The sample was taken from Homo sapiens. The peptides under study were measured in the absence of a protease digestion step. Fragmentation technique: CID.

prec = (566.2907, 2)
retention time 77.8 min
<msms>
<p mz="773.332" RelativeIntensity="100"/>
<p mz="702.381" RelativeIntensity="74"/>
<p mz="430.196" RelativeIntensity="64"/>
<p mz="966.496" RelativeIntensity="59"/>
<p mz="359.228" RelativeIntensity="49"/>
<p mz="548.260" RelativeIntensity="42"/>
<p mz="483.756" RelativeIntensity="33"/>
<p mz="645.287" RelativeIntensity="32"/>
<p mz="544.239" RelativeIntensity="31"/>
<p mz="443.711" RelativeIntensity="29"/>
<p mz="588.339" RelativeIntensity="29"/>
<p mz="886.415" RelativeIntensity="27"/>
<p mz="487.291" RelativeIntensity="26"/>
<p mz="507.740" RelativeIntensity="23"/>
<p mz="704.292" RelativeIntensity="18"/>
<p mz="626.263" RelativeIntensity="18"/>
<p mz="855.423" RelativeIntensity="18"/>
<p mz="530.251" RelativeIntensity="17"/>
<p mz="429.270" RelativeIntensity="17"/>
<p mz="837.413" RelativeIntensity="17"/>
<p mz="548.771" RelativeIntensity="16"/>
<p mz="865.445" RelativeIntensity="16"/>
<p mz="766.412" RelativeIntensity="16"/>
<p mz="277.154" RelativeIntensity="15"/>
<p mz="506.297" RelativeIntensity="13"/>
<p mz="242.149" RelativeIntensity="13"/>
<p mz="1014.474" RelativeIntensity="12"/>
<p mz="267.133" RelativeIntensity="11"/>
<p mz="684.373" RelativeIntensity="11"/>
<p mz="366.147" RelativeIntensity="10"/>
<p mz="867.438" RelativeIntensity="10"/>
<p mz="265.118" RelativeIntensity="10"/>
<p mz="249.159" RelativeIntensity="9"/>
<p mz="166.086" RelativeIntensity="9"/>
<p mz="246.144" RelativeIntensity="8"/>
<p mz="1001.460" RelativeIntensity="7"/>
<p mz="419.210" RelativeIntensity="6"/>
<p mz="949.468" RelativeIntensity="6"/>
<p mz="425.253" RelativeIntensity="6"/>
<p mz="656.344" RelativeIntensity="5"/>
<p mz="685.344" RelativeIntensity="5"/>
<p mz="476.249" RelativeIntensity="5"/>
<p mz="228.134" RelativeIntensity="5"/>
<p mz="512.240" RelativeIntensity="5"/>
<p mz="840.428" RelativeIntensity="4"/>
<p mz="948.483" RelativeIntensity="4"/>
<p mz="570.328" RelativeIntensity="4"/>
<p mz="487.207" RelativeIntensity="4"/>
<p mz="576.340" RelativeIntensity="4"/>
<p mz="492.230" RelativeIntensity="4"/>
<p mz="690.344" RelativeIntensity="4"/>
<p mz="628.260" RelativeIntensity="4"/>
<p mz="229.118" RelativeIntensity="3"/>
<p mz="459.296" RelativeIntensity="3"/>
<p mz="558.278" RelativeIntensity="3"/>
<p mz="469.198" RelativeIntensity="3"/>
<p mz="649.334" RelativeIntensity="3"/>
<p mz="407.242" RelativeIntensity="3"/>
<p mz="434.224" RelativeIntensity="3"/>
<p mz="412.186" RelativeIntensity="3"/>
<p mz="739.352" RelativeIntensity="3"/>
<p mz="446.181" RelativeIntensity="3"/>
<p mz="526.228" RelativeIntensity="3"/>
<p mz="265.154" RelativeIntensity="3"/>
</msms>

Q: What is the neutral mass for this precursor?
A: Multiplying (m/z − 1.00728) by 2 gives a neutral mass of 1130.567 Da.

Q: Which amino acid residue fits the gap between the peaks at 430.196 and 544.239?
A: The interval measures 114.043 and matches asparagine (N), residue mass 114.043.

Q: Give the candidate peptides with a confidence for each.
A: LYPLTNYTF
Confidence in the match: 0.99

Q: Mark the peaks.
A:
166.09 y1
249.16 a2
265.12 int(YT)
267.13 y2
277.15 b2
412.19 y3-18
430.20 y3
459.30 a4
487.29 b4
526.23 y4-18
544.24 y4
570.33 b5-18
588.34 b5
628.26 y5-17
645.29 y5
684.37 b6-18
690.34 int(PLTNYT)
702.38 b6
837.41 y7-18
855.42 y7
865.45 b7
948.48 b8-18
949.47 b8-17
966.50 b8
1001.46 y8-17

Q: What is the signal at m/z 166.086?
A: At m/z 166.086 the ion is y1, which denotes the last residue (F), charge 1+.

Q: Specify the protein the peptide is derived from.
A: Cleavage and polyadenylation specificity factor subunit 5 (NUDT21, O43809), residues 39 to 47.

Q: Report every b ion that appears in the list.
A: b2, b4, b5, b6, b7 and b8.

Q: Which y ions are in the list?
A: y1, y2, y3, y4, y5 and y7.